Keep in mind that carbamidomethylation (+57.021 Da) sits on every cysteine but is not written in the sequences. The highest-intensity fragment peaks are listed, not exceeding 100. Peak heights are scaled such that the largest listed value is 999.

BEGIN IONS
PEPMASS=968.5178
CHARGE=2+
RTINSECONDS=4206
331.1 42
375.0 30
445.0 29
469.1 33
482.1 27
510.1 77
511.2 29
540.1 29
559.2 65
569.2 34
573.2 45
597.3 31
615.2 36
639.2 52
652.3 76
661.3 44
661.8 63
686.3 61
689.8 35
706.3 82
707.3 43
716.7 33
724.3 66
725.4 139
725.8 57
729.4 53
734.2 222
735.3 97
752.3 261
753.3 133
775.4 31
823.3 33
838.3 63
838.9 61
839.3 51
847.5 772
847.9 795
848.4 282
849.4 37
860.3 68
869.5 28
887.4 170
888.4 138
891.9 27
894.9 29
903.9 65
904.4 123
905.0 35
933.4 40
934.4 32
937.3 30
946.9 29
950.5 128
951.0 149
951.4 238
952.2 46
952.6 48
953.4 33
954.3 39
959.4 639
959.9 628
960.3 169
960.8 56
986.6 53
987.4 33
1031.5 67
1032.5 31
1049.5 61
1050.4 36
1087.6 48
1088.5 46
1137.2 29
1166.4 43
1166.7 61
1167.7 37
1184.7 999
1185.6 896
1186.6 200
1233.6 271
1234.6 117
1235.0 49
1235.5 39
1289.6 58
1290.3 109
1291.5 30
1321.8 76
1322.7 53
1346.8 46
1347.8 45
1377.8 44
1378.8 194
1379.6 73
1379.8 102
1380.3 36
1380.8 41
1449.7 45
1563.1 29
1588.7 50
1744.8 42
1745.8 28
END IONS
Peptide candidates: {"ELPFAGHPTVGTAVALAER": 0.99}
PTMs: none | Chemical formula: C87H138N24O26 | Share of listed intensity explained: 50% | Backbone bonds with an ion: 11 of 18 | Precursor neutral mass: 1935.021 Da
Ion assignments:
m/z 559.2: y5
m/z 597.3: b6-H2O
m/z 615.2: b6
m/z 725.4: y15^2 or b15^2
m/z 729.4: y7
m/z 734.2: b7-H2O
m/z 735.3: b7-H2O M+1
m/z 752.3: b7
m/z 753.3: b7 M+1
m/z 847.9: y17^2
m/z 869.5: y9-H2O
m/z 887.4: y9
m/z 904.4: y18^2
m/z 950.5: b9
m/z 959.4: p-H2O^2
m/z 986.6: y10
m/z 987.4: y10 M+1
m/z 1031.5: b10-H2O
m/z 1032.5: b10-H2O M+1
m/z 1049.5: b10
m/z 1050.4: b10 M+1
m/z 1087.6: y11
m/z 1166.7: y12-H2O
m/z 1184.7: y12
m/z 1185.6: y12 M+1
m/z 1321.8: y13
m/z 1322.7: y13 M+1
m/z 1377.8: b14
m/z 1378.8: y14
m/z 1379.6: y14 M+1
m/z 1449.7: y15

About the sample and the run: Sample: Rhizobium cf. leguminosarum. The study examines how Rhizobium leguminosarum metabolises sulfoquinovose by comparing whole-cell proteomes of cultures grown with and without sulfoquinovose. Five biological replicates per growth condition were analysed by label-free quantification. Sample details: material: whole cell lysate; treatment: sulfoquinovose. Proteins were subjected to digestion with trypsin. These are CID spectra acquired on LTQ Orbitrap Elite. MS2 resolution: low (0.5 m/z tolerance).